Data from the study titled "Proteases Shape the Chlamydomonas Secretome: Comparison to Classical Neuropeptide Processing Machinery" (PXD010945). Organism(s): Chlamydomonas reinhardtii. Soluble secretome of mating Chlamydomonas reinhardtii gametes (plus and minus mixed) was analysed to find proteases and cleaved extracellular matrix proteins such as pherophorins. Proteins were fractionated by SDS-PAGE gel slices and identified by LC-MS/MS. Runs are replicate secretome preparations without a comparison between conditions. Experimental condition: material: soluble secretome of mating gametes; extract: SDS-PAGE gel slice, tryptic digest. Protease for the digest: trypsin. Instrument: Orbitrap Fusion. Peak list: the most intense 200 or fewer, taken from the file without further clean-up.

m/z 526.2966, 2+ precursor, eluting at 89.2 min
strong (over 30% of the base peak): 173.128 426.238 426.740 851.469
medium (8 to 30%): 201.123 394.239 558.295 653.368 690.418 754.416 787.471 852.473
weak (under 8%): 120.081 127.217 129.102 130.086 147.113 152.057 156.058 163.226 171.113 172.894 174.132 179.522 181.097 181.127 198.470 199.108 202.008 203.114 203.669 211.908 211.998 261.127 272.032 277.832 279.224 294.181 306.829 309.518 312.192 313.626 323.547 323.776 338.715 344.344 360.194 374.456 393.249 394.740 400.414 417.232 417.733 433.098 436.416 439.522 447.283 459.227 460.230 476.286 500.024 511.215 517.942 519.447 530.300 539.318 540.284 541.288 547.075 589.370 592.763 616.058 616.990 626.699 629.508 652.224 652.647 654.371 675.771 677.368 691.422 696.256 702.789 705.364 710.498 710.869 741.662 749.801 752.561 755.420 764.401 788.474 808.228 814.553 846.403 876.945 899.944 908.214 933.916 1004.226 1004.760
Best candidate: SIPTIM(+15.99)VFK [0.99]
Modifications: oxidation on M6 | Theoretical neutral mass: 1050.5784 Da | Cleavages seen: 7 of 8 | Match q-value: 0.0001 | Order taken from the database: S1-I2
Identified fragments:
426.238	y7++
173.128	a2
851.469	y7
426.740	y7++ M+1
754.416	y6
787.471	y7-CH4SO
394.239	y7-CH4SO++
852.473	y7 M+1
653.368	y5
690.418	y6-CH4SO
201.123	b2
558.295	internal PTIM(+15.99)V
755.420	y6 M+1
459.227	internal PTIM(+15.99)
294.181	y2
171.113	internal PT-CO
540.284	y4
147.113	y1
788.474	y7-CH4SO M+1
199.108	internal PT
589.370	y5-CH4SO
394.740	y7-CH4SO++ M+1
174.132	a2 M+1
393.249	y3
129.102	y1-H2O
417.232	y7-H2O++
654.371	y5 M+1
705.364	internal PTIM(+15.99)VF
476.286	y4-CH4SO
360.194	internal IM(+15.99)V
312.192	internal IPT
691.422	y6-CH4SO M+1
460.230	internal PTIM(+15.99) M+1
541.288	y4 M+1
130.086	y1-NH3
417.733	y7-H2O++ M+1
181.097	internal PT-H2O
120.081	imm F
261.127	internal IM(+15.99)